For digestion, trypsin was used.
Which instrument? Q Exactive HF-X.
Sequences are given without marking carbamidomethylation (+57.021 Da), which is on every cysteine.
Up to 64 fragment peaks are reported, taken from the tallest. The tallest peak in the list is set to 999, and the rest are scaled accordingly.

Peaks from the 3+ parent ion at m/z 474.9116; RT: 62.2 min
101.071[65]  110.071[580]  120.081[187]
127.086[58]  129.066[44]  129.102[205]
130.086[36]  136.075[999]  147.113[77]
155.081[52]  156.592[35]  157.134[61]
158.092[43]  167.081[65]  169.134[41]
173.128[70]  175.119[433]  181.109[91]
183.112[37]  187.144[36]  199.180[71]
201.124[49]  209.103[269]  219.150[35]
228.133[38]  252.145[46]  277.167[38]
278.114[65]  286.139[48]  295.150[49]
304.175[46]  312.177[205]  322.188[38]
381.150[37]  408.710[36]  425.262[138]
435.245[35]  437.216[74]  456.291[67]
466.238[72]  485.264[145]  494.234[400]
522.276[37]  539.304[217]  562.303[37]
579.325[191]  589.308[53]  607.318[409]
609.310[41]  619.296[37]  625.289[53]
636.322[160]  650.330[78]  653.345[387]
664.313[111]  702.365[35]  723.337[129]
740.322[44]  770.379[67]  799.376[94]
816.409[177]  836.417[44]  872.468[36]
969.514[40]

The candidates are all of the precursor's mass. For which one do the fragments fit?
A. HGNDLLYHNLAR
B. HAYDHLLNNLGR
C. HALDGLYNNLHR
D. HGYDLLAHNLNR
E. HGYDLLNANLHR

(C)

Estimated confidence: 99%
Marked peaks: Imm-H at 110.071, Imm-Y at 136.075, y2(2+) at 156.592, y1-NH3 at 158.092, y1 at 175.119, a2 at 181.109, b2 at 209.103, int(NL) at 228.133, int(YN) at 278.114, int(LDG) at 286.139, y2-NH3 at 295.150, b3-H2O at 304.175, y2 at 312.177, b3 at 322.188, y6(2+) at 408.710, y3 at 425.262, b4 at 437.216, a5 at 466.238, b5 at 494.234, y4-NH3 at 522.276, y4 at 539.304, a6 at 579.325, b6-H2O at 589.308, b6 at 607.318, y5-NH3 at 636.322, y5 at 653.345, b7 at 770.379, y6-NH3 at 799.376, y6 at 816.409